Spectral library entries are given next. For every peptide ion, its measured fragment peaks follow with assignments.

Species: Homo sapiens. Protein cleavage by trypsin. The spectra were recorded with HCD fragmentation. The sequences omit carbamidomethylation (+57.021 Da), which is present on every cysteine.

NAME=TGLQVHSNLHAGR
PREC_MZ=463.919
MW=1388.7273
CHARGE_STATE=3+
# mass;rel_int (%);Annotation
990.522;8;y9
891.457;37;y8
754.398;85;y7
737.371;8;y7-NH3
736.387;7;y7-H2O
667.366;29;y6
645.346;35;
644.848;18;y12^2
636.338;8;
616.835;22;
616.338;11;y11^2
597.337;10;
560.290;27;
559.797;10;y10^2
553.322;16;y5
551.286;56;y10-NH3^2
550.791;19;y10-H2O^2
542.774;9;
542.279;11;
495.767;47;y9^2
486.761;10;y9-H2O^2
458.243;10;prec-NH3^3
452.229;7;QVHS internal
446.232;100;y8^2
440.238;44;y4
437.227;30;y8-H2O^2
430.565;14;
430.235;7;y12^3
430.091;8;
411.559;12;y11^3+i
411.228;9;y11^3
401.210;7;
400.221;6;b4
377.703;15;y7^2
367.859;14;
367.530;7;
366.179;5;
361.028;8;
360.030;15;
359.030;6;
348.167;7;
303.179;43;y3
299.172;8;GLQ internal
297.825;4;
272.161;13;b3
254.151;7;b3-H2O
243.134;6;
242.150;10;LQ internal
237.135;17;VH internal
232.141;12;y2
227.140;5;
225.099;8;HS internal
220.623;13;y4^2
220.109;5;
201.125;4;
200.140;5;
183.113;5;
175.120;10;y1
171.113;9;GL internal
166.062;6;
159.077;27;b2
143.118;13;GL-CO internal
131.082;15;a2
110.072;41;imm. H
//
Estimated confidence: 0.99

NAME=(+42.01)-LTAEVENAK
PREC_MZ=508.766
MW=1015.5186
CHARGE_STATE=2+
# mass;rel_int (%);Annotation
999.333;7;
910.316;5;
877.938;5;
862.440;14;
861.425;41;y8
760.383;59;y7
751.841;5;
724.367;8;
689.345;25;y6
623.192;4;
614.277;5;
601.431;5;
560.300;21;y5
554.829;5;
481.311;23;
464.289;5;
461.237;11;y4
457.225;8;b4
426.799;7;
410.660;5;
396.224;36;
368.227;14;
361.960;4;
354.386;4;
332.192;17;y3
315.317;4;
315.165;8;y3-NH3
315.129;5;ENA internal
300.155;4;AEV internal
268.166;8;
265.579;4;
257.149;12;b2
239.139;19;b2-H2O
229.154;31;a2
218.150;9;y2
215.980;5;
211.144;9;
201.793;4;
190.786;4;
184.969;4;
173.257;4;
173.091;8;TA internal
166.071;4;
158.117;5;
147.112;5;y1
145.097;7;TA-CO internal
135.957;4;
130.086;4;y1-NH3
129.102;13;y1-H2O
128.588;4;
128.107;100;a1
116.069;4;
110.070;7;
//
Estimated confidence: 0.99

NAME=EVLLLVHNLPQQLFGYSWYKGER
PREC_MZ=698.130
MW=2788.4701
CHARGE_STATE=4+
# mass;rel_int (%);Annotation
1405.665;11;y11
1293.620;45;y10+i
1292.610;38;y10
1268.609;10;
1145.538;81;y9
1136.583;16;
1088.511;12;y8
1037.527;9;
1031.626;14;b9
1014.629;16;
1013.614;12;b9-H2O
974.998;11;
934.445;9;
928.439;10;
925.461;100;y7
917.501;11;
903.499;12;
900.530;14;b8-H2O
871.927;10;
838.427;45;y6
805.427;16;
803.506;9;
759.374;11;
741.413;25;
708.363;10;y17^3
703.854;14;
690.433;28;
662.330;41;
652.341;33;y5
647.310;38;y10^2+i
646.814;34;y10^2
587.291;13;
577.349;10;
573.276;11;y9^2
548.230;7;
498.542;8;
489.279;33;y4
466.270;8;
464.260;14;LVHN internal
437.276;9;b4-H2O
365.192;11;HNL internal
361.182;33;y3
360.123;40;
354.178;35;PQQ internal
351.176;13;VHN internal
340.264;7;
337.154;7;
324.193;12;b3-H2O
303.101;14;
261.161;11;LF internal
252.109;13;HN internal
233.165;36;LF-CO internal
229.119;44;b2
227.175;13;LL internal
226.119;32;PQ internal
215.141;7;
213.161;8;VL internal
211.109;8;b2-H2O
205.098;9;FG internal
203.120;8;
201.124;85;a2
200.140;14;
199.181;17;LL-CO internal
197.129;8;
//
Estimated confidence: 0.99